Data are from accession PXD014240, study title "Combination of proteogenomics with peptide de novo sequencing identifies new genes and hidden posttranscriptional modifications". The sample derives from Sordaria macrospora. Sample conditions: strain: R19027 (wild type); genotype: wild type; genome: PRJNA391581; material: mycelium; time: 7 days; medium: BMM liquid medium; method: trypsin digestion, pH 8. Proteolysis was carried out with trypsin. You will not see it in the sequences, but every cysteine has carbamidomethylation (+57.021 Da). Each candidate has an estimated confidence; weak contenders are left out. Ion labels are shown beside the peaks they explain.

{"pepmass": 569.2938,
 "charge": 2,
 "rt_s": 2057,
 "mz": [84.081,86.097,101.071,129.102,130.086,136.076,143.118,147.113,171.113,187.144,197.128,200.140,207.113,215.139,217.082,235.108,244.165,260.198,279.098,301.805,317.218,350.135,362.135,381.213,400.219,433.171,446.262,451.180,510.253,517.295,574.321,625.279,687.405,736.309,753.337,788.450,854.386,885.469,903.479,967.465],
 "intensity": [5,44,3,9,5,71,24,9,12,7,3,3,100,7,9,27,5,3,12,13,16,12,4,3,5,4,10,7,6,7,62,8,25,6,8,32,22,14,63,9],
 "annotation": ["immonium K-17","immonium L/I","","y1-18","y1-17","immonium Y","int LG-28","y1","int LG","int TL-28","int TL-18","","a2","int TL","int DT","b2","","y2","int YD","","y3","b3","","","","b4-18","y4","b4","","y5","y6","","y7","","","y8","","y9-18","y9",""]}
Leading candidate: AYDTLGAEGLK
ID confidence: near certain
Bond coverage: 9 of 10
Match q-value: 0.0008
Source protein: AMP-dependent synthetase/ligase domain-containing protein (SMACR_01764, A0A8S9A0U6)
Protein positions: 178-188
Organism: Sordaria macrospora
Peptide ends: one end was not made by the enzyme
Order not fixed by the main ion series: A1-Y2